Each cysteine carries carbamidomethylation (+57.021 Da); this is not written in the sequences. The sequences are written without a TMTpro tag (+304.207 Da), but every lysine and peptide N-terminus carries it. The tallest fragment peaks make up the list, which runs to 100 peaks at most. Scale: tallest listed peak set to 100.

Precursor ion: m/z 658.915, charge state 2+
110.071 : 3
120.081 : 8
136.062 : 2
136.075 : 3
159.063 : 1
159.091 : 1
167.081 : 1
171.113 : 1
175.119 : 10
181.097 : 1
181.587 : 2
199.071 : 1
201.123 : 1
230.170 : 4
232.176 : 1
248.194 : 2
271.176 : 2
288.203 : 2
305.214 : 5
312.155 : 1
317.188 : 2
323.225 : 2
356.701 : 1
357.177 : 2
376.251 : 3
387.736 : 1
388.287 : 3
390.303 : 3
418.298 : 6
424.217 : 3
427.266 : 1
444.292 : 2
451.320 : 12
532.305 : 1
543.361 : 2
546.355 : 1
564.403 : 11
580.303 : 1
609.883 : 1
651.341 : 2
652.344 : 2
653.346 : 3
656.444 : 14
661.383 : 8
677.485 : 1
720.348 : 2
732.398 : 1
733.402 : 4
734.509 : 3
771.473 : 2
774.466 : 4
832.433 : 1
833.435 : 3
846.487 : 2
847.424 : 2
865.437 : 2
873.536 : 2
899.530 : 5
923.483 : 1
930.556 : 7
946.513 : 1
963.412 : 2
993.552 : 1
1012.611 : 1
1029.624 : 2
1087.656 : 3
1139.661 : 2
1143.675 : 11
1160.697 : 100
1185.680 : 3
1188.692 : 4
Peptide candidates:
- IQDIVGVLR [high]
Elemental formula: C53[13C]7H106N14[15N]2O16; Matched intensity: 25%; Taxon: Mus musculus; Observed mass: 1315.815 Da; Residues the ladder does not order: none
Assigned peaks: 175.119 y1; 271.176 y2-NH3; 288.203 y2; 305.214 whole tag; 357.177 int(QDI); 390.303 a1; 418.298 b1; 427.266 y4-NH3; 444.292 y4; 543.361 y5; 546.355 b2; 656.444 y6; 661.383 b3; 771.473 y7; 774.466 b4; 873.536 b5; 899.530 y8; 930.556 b6; 1029.624 b7

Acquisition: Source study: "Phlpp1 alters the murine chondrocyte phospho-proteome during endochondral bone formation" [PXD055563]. This one is from Mus musculus. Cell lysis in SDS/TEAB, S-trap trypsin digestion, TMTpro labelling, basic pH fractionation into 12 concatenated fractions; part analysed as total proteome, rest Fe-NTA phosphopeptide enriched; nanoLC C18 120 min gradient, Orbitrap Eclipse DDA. The sample: material: chondrocytes; extract: phosphopeptide enriched (Fe-NTA); fraction: 03. Proteolytic enzyme: trypsin.